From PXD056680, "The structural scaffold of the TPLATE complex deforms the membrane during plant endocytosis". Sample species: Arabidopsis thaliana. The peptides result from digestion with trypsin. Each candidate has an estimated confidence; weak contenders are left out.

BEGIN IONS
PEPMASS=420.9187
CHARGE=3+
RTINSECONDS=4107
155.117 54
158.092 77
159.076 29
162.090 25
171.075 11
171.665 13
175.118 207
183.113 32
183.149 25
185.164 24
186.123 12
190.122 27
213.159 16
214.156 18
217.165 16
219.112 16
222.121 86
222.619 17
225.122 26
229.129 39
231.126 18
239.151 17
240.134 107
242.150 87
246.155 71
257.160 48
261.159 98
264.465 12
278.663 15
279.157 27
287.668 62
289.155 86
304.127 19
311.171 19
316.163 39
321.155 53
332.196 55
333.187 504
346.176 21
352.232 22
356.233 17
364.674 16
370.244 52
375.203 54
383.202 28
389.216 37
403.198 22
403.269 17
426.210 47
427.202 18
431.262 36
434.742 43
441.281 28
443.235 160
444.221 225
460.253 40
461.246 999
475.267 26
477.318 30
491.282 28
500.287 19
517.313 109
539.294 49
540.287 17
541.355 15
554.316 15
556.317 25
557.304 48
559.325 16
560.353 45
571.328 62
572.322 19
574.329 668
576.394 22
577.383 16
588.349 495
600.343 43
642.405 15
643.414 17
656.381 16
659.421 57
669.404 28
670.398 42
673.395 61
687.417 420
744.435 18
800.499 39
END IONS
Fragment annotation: 158.09 is y1-NH3, 159.08 is int SA, 175.12 is y1, 185.16 is int VL-CO, 213.16 is int VL, 214.16 is int QL-CO, 219.11 is int FA, 222.12 is y4-H2O(2+), 229.13 is y2-NH3, 231.13 is y4(2+), 239.15 is b2-H2O, 240.13 is b2-NH3, 242.15 is int QL, 246.16 is y2, 257.16 is b2, 261.16 is int LF, 278.66 is y5-H2O(2+), 279.16 is y5-NH3(2+), 287.67 is y5(2+), 316.16 is y3-NH3, 332.20 is int LFA, 333.19 is y3, 352.23 is b3-H2O, 370.24 is b3, 389.22 is int QLF, 431.26 is int LFAV, 443.24 is y4-H2O, 444.22 is y4-NH3, 460.25 is int QLFA, 461.25 is y4, 500.29 is b4-NH3, 517.31 is b4, 556.32 is y5-H2O, 557.30 is y5-NH3, 560.35 is a5, 571.33 is b5-NH3, 574.33 is y5, 588.35 is b5, 659.42 is a6, 669.40 is b6-H2O, 673.40 is y6, 687.42 is b6, 744.44 is y7, 800.50 is b7
Possible peptides: {"KQLFAVLQSAR": "confident, 99%"}
Formula: C57H97N17O15 | Theoretical neutral mass: 1259.7350 Da | Mass error: -0.6 ppm | Explained intensity: 82% | Precursor neutral mass: 1259.734 Da | Stretches of unproven order: K1-Q2